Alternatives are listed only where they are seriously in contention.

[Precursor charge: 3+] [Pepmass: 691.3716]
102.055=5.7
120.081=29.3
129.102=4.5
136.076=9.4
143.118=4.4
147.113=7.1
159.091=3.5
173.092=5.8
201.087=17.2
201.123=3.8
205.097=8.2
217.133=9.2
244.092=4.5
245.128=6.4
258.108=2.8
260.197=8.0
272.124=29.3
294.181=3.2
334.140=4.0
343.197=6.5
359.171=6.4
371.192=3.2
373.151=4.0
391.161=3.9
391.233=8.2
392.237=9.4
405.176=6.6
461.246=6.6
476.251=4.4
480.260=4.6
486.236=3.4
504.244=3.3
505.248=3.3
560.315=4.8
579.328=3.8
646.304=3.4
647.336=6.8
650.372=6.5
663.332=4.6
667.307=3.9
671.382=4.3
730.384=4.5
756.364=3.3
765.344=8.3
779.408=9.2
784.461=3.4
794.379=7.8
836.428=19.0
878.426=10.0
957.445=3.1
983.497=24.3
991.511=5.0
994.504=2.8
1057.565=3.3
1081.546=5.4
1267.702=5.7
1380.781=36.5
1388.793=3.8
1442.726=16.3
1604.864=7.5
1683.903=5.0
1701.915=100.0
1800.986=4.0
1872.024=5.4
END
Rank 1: AEAVPSEFSTIRPGLAADLK - 0.90
PTMs: none | Monoisotopic mass: 2071.0950 Da | Precursor error: -1.0 ppm
Ions assigned:
E immonium 102.06
F immonium 120.08
y1-H2O+ 129.10
y1+ 147.11
a2+ 173.09
b2+ 201.09
int. AAD 258.11
y2+ 260.20
b3+ 272.12
a4+ 343.20
b4+ 371.19
y8+ 784.46
y13+ 1388.79
b14+ 1442.73
y15+ 1604.86
y16-H2O+ 1683.90
y16+ 1701.92
y17+ 1800.99
y18+ 1872.02

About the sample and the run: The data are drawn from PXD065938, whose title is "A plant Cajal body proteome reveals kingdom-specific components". Taxonomy: Nicotiana benthamiana. The sample: material: leaf nuclear fractions and isolated Cajal bodies; extract: fluorescence-activated sorted nuclei and particles, crosslink reversed; method: label-free, Orbitrap Exploris 480, top20 HCD; pooled peak list. Enzymatic digestion was performed using trypsin. These are deconvoluted peaks, so an ion of higher charge, the precursor included, can appear at its 1+ m/z.